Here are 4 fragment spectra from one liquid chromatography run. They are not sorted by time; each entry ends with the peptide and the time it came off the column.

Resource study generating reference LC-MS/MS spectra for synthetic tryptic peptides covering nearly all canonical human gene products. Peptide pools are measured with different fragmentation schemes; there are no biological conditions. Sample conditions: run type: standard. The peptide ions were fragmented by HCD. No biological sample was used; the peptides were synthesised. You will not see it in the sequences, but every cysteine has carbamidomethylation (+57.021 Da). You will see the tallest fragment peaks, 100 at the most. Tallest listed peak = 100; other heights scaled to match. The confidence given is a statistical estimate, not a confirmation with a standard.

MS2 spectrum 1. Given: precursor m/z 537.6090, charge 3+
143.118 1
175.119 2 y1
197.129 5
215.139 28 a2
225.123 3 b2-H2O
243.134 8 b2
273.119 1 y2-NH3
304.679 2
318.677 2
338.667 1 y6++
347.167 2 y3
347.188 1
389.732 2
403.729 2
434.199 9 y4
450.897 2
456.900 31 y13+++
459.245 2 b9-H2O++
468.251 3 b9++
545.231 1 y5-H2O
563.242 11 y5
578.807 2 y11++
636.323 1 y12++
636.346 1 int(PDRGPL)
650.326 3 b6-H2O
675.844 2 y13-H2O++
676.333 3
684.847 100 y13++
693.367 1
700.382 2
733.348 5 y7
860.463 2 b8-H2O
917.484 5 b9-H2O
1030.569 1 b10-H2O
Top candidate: EIPDRGPLGLESGDR, confident, 99%
Eluted at 30.6 min

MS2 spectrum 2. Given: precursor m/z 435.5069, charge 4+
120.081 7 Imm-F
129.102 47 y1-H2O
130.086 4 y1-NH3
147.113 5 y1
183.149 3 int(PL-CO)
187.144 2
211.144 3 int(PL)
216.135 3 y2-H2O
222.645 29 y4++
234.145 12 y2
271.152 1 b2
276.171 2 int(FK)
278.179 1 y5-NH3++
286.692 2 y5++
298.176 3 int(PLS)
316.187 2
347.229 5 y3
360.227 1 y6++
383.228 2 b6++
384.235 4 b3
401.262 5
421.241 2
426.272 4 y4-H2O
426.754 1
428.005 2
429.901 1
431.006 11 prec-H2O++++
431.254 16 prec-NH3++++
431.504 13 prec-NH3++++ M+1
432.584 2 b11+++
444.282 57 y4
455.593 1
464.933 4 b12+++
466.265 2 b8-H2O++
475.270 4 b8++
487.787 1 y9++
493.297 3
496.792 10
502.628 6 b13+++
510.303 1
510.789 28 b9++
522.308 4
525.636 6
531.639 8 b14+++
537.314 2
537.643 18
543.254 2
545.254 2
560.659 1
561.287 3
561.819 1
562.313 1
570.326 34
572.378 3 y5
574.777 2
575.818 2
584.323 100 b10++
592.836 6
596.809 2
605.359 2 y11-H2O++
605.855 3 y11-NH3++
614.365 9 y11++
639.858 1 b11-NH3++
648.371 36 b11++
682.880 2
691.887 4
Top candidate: RNLQPRPSAFKPLSK, confident, 99%
Eluted at 20.9 min

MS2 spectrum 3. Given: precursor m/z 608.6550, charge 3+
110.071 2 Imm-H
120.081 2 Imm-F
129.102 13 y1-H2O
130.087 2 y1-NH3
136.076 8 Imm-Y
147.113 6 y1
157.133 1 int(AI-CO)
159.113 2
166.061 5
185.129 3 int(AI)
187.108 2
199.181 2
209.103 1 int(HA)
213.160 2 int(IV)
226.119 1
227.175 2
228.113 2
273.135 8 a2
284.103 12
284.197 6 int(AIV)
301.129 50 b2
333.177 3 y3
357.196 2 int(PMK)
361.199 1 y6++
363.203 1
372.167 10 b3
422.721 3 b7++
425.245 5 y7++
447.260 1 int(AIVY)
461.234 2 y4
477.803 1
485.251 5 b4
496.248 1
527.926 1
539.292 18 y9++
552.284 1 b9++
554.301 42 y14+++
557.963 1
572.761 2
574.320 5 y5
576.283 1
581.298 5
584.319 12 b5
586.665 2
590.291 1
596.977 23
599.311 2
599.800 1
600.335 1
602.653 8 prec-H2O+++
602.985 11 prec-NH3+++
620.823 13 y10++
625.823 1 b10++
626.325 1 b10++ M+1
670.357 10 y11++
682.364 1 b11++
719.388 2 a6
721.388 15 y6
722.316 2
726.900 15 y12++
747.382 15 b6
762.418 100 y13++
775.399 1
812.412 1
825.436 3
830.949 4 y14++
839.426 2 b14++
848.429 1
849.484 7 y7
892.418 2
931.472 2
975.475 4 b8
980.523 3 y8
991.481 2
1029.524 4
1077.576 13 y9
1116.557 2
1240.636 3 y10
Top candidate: YHAIVYPMKFLQGEK, confident, 99%
Eluted at 38.6 min

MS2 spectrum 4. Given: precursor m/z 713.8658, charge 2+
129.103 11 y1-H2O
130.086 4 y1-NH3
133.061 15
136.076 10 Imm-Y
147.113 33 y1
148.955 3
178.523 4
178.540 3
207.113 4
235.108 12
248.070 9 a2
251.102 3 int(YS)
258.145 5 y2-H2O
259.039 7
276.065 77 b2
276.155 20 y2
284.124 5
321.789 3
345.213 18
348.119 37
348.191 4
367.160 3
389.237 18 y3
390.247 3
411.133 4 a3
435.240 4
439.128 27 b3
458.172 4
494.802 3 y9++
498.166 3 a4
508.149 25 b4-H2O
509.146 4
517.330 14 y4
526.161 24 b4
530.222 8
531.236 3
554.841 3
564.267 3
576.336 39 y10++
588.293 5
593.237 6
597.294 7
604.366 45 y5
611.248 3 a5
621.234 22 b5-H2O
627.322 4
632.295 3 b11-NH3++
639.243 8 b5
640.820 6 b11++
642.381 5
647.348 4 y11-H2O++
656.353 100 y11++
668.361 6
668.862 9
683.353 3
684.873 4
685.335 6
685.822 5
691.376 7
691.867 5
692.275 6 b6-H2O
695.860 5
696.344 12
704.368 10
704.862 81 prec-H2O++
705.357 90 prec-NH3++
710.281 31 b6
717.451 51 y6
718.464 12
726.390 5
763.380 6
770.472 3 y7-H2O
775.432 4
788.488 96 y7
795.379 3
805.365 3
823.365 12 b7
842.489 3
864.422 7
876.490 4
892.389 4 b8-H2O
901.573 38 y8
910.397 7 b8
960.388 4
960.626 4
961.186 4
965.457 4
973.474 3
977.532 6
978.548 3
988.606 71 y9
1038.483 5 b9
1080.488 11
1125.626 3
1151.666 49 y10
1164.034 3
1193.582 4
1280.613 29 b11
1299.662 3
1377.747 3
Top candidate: DCYSLALSKLEK, confident, 99%
Eluted at 36.4 min